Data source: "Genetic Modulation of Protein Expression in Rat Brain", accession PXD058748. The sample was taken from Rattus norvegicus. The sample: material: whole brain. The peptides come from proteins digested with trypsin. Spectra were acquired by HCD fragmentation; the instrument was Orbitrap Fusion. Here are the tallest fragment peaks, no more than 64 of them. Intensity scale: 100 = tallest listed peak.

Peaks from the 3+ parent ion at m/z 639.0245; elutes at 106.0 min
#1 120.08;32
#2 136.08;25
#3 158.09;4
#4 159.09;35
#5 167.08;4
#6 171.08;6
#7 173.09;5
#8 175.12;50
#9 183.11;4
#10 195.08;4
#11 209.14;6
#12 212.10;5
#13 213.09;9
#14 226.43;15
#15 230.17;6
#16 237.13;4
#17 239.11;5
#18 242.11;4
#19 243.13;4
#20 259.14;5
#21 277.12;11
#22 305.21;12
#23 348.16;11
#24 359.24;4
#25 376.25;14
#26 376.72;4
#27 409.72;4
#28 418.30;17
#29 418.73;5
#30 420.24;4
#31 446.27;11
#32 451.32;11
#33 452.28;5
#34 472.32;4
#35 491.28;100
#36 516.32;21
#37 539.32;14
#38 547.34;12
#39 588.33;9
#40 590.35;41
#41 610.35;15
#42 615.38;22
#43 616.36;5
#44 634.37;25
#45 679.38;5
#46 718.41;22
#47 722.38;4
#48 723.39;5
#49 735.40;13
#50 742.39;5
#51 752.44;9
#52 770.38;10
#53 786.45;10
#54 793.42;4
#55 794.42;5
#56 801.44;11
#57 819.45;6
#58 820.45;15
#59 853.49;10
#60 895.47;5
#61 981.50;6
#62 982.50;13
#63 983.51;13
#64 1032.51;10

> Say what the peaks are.
y1 175.12, y4 516.32, y5 615.38, y6 752.44, y6^2 376.72, y7 853.49, b1 418.30, b2 547.34, b3 634.37, b4 820.45, y1-17 158.09, b3-18 616.36, imm(W) 159.09, cleaved tag 305.21

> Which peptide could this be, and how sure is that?
* (+304.21)-IESWLETHVVLER | 0.99

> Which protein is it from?
(E3-independent) E2 ubiquitin-conjugating enzyme (Ube2o, A0A8I6A0W6), residues 1142 to 1154.